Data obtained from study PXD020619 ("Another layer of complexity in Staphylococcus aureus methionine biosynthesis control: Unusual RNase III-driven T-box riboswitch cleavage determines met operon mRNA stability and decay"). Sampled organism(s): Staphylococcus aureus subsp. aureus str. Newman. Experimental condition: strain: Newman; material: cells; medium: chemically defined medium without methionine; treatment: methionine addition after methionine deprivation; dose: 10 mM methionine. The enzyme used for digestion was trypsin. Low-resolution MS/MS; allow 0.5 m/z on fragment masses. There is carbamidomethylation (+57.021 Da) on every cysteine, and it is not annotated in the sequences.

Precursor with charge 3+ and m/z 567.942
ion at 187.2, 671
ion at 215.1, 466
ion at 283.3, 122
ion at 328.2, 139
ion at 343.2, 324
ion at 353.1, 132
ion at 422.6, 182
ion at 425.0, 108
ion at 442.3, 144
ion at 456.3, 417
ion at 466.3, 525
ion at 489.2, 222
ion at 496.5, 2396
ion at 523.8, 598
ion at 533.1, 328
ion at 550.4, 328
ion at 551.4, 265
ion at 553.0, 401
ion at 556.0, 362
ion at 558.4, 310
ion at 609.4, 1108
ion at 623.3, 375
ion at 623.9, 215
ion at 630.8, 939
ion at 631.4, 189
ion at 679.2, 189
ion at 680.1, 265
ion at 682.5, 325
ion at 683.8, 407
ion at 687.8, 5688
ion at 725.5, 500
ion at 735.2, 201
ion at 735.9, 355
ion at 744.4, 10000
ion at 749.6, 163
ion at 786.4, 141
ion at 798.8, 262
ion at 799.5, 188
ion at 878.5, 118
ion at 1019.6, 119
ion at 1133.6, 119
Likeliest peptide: DVINDVDYFHALDR[Label:13C(6)15N(4)]
ID confidence: 0.90
Other possibilities: none found
Elemental formula: C69[13C]6H110N16[15N]4O25 | Theoretical neutral mass: 1700.8034 Da | Intensity explained: 71% | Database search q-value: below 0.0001 | From protein: Pyridoxal phosphate homeostasis protein (NWMN_1098, A0A0H3K8A7) | Residues: 86-99 | Order taken from the database: D1-V2, D5-H10, A11-R14
Marked peaks: 630.8 -> y10++, 687.8 -> y11++ +N, 744.4 -> y12++ +I, 496.5 -> y12+++, 215.1 -> b2+ +DV, 328.2 -> b3+ +I, 609.4 -> b10++, 187.2 -> a2+